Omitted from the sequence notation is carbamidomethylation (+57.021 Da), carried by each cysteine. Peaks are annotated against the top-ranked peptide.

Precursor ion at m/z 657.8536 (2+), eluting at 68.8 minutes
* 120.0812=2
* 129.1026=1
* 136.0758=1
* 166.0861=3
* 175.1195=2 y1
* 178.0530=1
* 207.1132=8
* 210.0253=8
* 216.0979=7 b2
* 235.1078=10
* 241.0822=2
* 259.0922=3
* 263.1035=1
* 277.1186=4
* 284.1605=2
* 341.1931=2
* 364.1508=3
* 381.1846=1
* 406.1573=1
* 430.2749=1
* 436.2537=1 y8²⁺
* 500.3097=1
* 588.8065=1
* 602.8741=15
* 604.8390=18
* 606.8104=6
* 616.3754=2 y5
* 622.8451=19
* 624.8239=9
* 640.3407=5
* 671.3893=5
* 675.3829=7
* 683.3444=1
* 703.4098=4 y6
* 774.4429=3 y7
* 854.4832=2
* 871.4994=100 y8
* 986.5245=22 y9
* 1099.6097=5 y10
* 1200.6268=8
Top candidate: TNIDPASTNILR
Est. probability: 0.99
Modified residues: none | Molecular formula: C55H95N17O20 | Monoisotopic mass: 1313.6939 Da | Matched intensity: 49% | Protein match: Uncharacterized protein (CHLRE_03g145507v5, A8J311) | Residues: 200-211 | Organism: Chlamydomonas reinhardtii

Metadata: The specimen is from Chlamydomonas reinhardtii. Protein cleavage by trypsin. Spectra from Q Exactive HF.